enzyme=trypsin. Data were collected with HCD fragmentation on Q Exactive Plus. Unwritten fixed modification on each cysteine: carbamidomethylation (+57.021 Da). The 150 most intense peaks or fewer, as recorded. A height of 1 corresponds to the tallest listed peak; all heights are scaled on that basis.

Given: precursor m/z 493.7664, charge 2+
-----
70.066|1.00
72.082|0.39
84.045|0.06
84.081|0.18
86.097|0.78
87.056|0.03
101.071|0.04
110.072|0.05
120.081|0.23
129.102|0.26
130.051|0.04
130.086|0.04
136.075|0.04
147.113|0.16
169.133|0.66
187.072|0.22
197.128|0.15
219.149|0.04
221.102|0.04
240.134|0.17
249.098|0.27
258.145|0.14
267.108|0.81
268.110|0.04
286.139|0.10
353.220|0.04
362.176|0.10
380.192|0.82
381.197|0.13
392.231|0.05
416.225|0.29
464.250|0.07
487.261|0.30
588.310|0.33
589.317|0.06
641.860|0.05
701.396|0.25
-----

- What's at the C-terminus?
  Arginine (R)

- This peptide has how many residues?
  It contains 10 residues.

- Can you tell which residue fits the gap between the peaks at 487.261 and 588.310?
  The separation is 101.049, consistent with threonine (T) at residue mass 101.048.

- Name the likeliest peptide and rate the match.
  1. EGVLTAPSGR: near certain, 99%

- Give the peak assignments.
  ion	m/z
imm P	70.066
imm V	72.082
imm E-18	84.045
imm L/I	86.097
b2	187.072
a3	258.145
b3	286.139
y4	416.225
y5	487.261
y6	588.310
y6 iso1	589.317
y7	701.396

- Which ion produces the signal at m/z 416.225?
  The ion y4 accounts for m/z 416.225: the last 4 residues (PSGR), charge 1+.